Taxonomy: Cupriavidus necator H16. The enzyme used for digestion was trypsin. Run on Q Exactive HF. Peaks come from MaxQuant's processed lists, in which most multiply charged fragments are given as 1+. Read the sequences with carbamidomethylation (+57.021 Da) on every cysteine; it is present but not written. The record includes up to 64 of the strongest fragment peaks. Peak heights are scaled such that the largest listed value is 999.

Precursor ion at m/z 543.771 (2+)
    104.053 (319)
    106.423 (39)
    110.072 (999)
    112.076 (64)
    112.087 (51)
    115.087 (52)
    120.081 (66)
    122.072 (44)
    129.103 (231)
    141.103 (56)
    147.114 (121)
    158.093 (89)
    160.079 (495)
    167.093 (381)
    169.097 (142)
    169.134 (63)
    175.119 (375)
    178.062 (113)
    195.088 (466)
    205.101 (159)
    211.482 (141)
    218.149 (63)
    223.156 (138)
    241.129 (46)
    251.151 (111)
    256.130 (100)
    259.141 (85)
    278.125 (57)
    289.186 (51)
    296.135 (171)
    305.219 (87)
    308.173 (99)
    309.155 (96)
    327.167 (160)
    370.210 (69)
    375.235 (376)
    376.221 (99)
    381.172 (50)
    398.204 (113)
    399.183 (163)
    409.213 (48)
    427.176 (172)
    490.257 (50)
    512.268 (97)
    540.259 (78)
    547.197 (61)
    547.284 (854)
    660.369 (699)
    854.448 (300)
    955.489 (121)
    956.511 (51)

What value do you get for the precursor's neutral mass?
1085.527 Da; that is (m/z − 1.00728) times 2.

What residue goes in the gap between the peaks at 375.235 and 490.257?
The difference is 115.022, which corresponds to aspartate (D), residue mass 115.027.

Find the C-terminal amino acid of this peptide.
R = arginine.

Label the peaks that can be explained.
y1 +R 175.119; y3 +VT 375.235; y4 +D 490.257; y5 +G 547.284; y6 +L 660.369; y8 +GH 854.448; y9 +T 955.489; b4 427.176; b5 +L 540.259; y1-NH3 158.093; y2-NH3 259.141; a2 205.101; a4 399.183; a5 512.268; internal-GH-CO 167.093; internal-GH 195.088; internal-HL-CO 223.156; internal-HL 251.151; internal-TGH-H2O 278.125; internal-TGH 296.135; internal-GHL 308.173; immonium M 104.053; immonium H 110.072; immonium R-NH3 112.087

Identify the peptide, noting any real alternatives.
MTGHLGDVTR 0.99